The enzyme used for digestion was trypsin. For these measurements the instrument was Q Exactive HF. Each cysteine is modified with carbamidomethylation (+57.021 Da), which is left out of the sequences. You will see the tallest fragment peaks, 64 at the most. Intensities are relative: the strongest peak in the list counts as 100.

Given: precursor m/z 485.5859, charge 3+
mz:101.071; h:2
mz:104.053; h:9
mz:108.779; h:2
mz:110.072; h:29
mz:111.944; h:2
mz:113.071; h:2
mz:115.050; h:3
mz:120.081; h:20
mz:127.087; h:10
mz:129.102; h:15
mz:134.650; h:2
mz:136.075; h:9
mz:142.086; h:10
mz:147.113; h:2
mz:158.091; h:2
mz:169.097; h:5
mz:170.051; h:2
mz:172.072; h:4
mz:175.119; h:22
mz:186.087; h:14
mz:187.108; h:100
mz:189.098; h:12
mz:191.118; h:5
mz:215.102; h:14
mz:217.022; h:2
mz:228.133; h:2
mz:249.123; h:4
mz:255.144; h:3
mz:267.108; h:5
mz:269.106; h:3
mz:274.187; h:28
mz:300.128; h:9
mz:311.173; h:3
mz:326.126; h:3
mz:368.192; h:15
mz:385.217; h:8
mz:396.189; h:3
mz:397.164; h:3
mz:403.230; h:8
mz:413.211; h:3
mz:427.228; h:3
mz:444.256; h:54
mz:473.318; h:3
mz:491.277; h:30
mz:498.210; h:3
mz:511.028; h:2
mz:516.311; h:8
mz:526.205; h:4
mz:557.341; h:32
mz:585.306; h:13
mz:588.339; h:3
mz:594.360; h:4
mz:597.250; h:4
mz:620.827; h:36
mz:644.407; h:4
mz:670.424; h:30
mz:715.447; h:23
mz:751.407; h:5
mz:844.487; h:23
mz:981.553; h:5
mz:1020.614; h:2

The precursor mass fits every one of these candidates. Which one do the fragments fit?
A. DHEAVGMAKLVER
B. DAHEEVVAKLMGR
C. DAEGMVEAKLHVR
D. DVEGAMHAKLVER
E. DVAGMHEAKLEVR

The answer is E. How many b and y ions does each candidate match? 5 for A, 1 for B, 2 for C, 7 for D and 12 for E.

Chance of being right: 0.99
Explained peaks:
104.053 M immonium
110.072 H immonium
158.091 y1-NH3
175.119 y1
187.108 a2
215.102 b2
228.133 internal-VAG
267.108 internal-HE
269.106 internal-MH
274.187 y2
326.126 internal-GMH
385.217 y3-H2O
397.164 b8-H2O(2+)
403.230 y3
491.277 y8(2+)
516.311 y4
585.306 y10(2+)
620.827 y11(2+)
644.407 y5
715.447 y6
844.487 y7
981.553 y8